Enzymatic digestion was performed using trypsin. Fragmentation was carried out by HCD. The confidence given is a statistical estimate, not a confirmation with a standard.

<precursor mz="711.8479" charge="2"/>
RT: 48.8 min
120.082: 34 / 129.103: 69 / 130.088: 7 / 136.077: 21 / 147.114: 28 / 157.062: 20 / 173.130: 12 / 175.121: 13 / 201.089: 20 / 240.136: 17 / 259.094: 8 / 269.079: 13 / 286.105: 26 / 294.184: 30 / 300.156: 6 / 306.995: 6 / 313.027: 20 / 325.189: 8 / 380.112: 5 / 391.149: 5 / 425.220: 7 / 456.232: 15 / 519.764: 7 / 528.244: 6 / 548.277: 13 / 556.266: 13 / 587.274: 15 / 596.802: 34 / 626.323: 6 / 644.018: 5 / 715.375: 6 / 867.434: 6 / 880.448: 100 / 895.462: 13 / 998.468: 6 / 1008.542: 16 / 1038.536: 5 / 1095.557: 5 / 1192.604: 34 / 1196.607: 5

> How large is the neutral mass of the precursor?
Subtract 1.00728 from the m/z and multiply the result by 2: 1421.681 Da.

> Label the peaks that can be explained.
147.114 is y1 +K; 294.184 is y2 +F; 425.220 is y3 +M; 556.266 is y4 +M; 880.448 is y7 +PVQ; 1008.542 is y8 +K; 157.062 is b1 +(+42.01)-N; 286.105 is b2 +E; 867.434 is b7; 998.468 is b8 +M; 129.103 is y1-H2O; 130.088 is y1-NH3; 269.079 is b2-NH3; 259.094 is internal EE; 325.189 is internal PVQ; 391.149 is internal QMM; 456.232 is internal PVQM; 587.274 is internal PVQMM; 120.082 is imm(F)

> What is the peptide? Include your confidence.
(+42.01)-NEEKPVQMMFK
Assignment confidence: 0.99
Not ruled out: none in contention